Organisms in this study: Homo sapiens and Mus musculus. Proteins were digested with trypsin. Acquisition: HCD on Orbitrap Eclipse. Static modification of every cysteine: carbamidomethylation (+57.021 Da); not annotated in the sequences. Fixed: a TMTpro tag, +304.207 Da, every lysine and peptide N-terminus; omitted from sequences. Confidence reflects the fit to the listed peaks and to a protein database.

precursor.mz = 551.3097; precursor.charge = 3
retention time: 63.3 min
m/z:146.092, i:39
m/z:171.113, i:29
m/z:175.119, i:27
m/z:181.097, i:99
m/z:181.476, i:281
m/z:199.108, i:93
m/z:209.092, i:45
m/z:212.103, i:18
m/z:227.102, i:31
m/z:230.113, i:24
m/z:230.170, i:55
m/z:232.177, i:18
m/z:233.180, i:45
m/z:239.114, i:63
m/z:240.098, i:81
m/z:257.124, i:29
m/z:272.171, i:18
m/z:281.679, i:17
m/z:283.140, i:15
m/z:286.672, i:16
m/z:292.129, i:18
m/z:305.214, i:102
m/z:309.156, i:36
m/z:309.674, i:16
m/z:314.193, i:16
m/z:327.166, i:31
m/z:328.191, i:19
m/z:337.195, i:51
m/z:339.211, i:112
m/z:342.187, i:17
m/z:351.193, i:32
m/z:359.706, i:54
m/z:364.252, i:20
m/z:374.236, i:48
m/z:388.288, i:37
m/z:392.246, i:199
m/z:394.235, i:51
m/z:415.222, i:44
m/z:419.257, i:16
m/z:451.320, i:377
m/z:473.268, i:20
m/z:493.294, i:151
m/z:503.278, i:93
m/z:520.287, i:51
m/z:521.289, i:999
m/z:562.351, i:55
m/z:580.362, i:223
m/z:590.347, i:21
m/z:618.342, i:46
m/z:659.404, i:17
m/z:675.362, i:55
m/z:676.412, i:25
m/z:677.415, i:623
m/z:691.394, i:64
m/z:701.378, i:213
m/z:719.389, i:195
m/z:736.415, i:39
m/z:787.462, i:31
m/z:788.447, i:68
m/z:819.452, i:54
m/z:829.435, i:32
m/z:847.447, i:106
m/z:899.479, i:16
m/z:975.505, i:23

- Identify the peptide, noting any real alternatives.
  SEPTQQPEK
Probability: 99%

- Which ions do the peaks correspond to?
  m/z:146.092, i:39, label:unknown
m/z:171.113, i:29, label:int PT-CO
m/z:175.119, i:27, label:unknown
m/z:181.097, i:99, label:int PT-H2O
m/z:181.476, i:281, label:unknown
m/z:199.108, i:93, label:int PT
m/z:209.092, i:45, label:int EP-H2O
m/z:212.103, i:18, label:int TQ-H2O
m/z:227.102, i:31, label:int EP
m/z:230.113, i:24, label:int TQ
m/z:230.170, i:55, label:unknown
m/z:232.177, i:18, label:unknown
m/z:233.180, i:45, label:unknown
m/z:239.114, i:63, label:unknown
m/z:240.098, i:81, label:unknown
m/z:257.124, i:29, label:int QQ
m/z:272.171, i:18, label:unknown
m/z:281.679, i:17, label:y2-H2O++
m/z:283.140, i:15, label:unknown
m/z:286.672, i:16, label:unknown
m/z:292.129, i:18, label:unknown
m/z:305.214, i:102, label:cleaved tag
m/z:309.156, i:36, label:int PTQ-H2O
m/z:309.674, i:16, label:unknown
m/z:314.193, i:16, label:unknown
m/z:327.166, i:31, label:int PTQ
m/z:328.191, i:19, label:unknown
m/z:337.195, i:51, label:unknown
m/z:339.211, i:112, label:y3++
m/z:342.187, i:17, label:unknown
m/z:351.193, i:32, label:unknown
m/z:359.706, i:54, label:unknown
m/z:364.252, i:20, label:a1
m/z:374.236, i:48, label:unknown
m/z:388.288, i:37, label:unknown
m/z:392.246, i:199, label:b1
m/z:394.235, i:51, label:y4-H2O++
m/z:415.222, i:44, label:unknown
m/z:419.257, i:16, label:unknown
m/z:451.320, i:377, label:y1
m/z:473.268, i:20, label:unknown
m/z:493.294, i:151, label:a2
m/z:503.278, i:93, label:b2-H2O
m/z:520.287, i:51, label:unknown
m/z:521.289, i:999, label:b2
m/z:562.351, i:55, label:y2-H2O
m/z:580.362, i:223, label:y2
m/z:590.347, i:21, label:a3
m/z:618.342, i:46, label:b3
m/z:659.404, i:17, label:y3-H2O
m/z:675.362, i:55, label:unknown
m/z:676.412, i:25, label:unknown
m/z:677.415, i:623, label:y3
m/z:691.394, i:64, label:a4
m/z:701.378, i:213, label:b4-H2O
m/z:719.389, i:195, label:b4
m/z:736.415, i:39, label:unknown
m/z:787.462, i:31, label:y4-H2O
m/z:788.447, i:68, label:y4-NH3
m/z:819.452, i:54, label:a5
m/z:829.435, i:32, label:b5-H2O
m/z:847.447, i:106, label:b5
m/z:899.479, i:16, label:unknown
m/z:975.505, i:23, label:b6

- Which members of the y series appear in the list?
  y1, y2 and y3.

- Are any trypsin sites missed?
  No.